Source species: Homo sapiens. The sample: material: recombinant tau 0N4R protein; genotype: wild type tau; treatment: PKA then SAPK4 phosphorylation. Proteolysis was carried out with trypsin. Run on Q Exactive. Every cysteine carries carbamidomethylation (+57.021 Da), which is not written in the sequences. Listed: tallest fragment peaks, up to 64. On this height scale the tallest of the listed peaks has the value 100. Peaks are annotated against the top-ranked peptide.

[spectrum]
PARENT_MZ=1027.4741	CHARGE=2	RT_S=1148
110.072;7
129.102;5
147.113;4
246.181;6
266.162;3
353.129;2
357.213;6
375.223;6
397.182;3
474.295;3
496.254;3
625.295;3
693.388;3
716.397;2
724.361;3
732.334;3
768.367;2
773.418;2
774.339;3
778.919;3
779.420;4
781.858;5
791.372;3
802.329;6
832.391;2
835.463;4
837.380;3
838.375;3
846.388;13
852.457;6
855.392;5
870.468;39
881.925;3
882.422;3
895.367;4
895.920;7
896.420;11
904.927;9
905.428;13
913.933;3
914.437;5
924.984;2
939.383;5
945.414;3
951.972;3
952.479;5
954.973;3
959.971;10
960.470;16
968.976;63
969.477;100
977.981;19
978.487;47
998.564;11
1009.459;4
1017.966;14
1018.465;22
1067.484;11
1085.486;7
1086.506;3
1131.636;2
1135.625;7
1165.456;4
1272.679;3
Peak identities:
- y1 +K, 147.11
- y2 +V, 246.18
- y3 +E, 375.22
- y4 +V, 474.30
- y7 +GGQ, 716.40
- y8 +G, 773.42
- y9 +P, 870.47
- y10 +K, 998.56
- y11 +H, 1135.63
- y12 +H, 1272.68
- y13^2 +I, 693.39
- y15^2 +GN, 778.92
- y16^2 +L, 835.46
- y1-H2O, 129.10
- y3-H2O, 357.21
- y9-H2O, 852.46
- prec-H3PO4^2, 978.49
- internal-PGGGQ, 397.18
- internal-PGGGQV, 496.25
- immonium H, 110.07
- y15^2 isotope, 779.42
Sequences that fit:
1. CGS[Phospho]LGNIHHKPGGGQVEVK [90%]
Modifications: phosphorylation on S3; Elemental formula: C83H137N28O29PS; Monoisotopic mass: 2052.9565 Da; Share of listed intensity explained: 30%; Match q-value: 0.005; Protein's organism: Homo sapiens; Observed mass: 2052.934 Da